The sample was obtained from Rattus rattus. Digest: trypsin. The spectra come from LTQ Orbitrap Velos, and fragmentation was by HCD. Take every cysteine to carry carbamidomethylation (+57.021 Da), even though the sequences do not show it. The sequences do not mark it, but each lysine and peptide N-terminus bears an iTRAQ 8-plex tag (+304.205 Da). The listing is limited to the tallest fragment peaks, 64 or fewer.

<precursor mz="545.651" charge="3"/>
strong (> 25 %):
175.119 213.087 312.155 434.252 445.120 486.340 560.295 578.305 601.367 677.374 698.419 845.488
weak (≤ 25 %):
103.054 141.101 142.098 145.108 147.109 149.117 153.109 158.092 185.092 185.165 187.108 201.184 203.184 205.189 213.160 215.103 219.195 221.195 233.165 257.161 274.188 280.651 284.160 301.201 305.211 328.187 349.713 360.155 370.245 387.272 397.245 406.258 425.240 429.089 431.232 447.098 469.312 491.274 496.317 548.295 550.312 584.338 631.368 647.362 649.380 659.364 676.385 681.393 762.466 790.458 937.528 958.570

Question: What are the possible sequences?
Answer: EGSVLFPDVLVR
P(correct): 0.99

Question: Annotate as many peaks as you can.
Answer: 175.119 is y1; 274.188 is y2; 387.272 is y3; 486.340 is y4; 601.367 is y5; 698.419 is y6; 349.713 is y6^2+; 845.488 is y7; 958.570 is y8; 434.252 is b1; 491.274 is b2; 578.305 is b3; 677.374 is b4; 790.458 is b5; 937.528 is b6; 158.092 is y1-17; 257.161 is y2-17; 370.245 is y3-17; 469.312 is y4-17; 584.338 is y5-17; 681.393 is y6-17; 560.295 is b3-18; 659.364 is b4-18; 406.258 is a1; 550.312 is a3; 649.380 is a4; 762.466 is a5; 185.092 is int. PD-28; 185.165 is int. VL-28; 187.108 is int. SV; 213.087 is int. PD; 213.160 is int. VL; 215.103 is int. DV; 312.155 is int. PDV; 328.187 is int. DVL; 360.155 is int. FPD; 425.240 is int. PDVL; 305.211 is intact tag

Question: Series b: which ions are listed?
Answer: b1, b2, b3, b4, b5 and b6.

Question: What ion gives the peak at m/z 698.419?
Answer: Peak at m/z 698.419, assigned y6: the last 6 residues (PDVLVR), charge 1+.

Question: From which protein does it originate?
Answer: Dynein, axonemal, assembly factor 5 (Dnaaf5, A0ABK0LDA6, Rattus norvegicus), residues 811 to 822.

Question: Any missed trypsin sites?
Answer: There are none.